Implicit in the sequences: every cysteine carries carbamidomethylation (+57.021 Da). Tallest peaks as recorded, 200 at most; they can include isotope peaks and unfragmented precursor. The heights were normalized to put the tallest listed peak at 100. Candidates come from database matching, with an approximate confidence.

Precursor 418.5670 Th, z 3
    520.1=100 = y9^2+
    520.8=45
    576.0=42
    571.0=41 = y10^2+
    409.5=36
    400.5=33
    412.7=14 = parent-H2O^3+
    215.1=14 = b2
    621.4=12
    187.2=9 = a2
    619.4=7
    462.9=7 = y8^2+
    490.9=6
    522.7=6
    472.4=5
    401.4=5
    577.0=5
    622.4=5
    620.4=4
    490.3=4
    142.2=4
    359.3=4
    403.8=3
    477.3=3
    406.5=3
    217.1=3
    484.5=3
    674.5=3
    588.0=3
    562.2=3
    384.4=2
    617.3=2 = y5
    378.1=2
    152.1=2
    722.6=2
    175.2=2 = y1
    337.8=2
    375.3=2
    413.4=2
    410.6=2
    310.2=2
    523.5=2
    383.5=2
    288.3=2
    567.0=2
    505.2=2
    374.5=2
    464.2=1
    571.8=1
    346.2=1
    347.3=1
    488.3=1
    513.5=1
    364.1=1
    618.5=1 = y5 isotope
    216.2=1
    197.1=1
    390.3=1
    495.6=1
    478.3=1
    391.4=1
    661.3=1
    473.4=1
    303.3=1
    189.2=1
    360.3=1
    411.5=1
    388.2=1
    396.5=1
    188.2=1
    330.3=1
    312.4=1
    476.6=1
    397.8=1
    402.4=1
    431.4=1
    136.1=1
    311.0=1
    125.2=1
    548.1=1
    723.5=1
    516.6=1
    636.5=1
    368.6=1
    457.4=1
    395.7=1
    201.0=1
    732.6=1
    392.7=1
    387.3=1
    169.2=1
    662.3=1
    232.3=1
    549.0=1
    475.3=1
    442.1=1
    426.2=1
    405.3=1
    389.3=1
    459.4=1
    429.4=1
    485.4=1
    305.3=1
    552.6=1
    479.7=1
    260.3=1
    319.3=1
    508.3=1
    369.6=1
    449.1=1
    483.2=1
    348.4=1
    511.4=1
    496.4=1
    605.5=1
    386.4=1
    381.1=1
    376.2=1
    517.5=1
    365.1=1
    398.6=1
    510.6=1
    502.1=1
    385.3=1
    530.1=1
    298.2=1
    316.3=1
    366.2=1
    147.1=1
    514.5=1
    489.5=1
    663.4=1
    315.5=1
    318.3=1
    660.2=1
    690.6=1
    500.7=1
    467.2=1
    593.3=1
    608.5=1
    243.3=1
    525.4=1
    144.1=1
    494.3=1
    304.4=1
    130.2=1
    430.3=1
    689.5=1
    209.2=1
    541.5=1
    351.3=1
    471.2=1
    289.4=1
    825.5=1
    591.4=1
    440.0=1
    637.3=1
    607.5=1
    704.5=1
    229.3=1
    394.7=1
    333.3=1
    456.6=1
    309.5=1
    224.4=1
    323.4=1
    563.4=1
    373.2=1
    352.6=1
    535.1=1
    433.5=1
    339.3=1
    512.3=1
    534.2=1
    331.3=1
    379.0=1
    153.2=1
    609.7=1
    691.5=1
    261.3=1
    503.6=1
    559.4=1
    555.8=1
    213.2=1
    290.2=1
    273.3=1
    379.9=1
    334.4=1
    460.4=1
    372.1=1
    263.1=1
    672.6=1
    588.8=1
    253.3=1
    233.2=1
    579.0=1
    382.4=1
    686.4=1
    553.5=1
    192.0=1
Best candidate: LTDVAHELSLR
Conf.: 99%
PTMs: none
Chemical formula: C54H92N16O18
Calculated mass: 1252.6776 Da
Intensity explained: 34%
Precursor neutral mass: 1252.679 Da
Stretches of unproven order: V4-H6, E7-L10

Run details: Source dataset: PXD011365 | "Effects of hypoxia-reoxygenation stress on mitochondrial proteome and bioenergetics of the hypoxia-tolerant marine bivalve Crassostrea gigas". Biological source: Magallana gigas. Sample conditions: material: gill mitochondria; extract: phosphoprotein-enriched mitochondrial proteins. Digestion enzyme: trypsin. Fragment masses are of low resolution, good to about 0.5 m/z.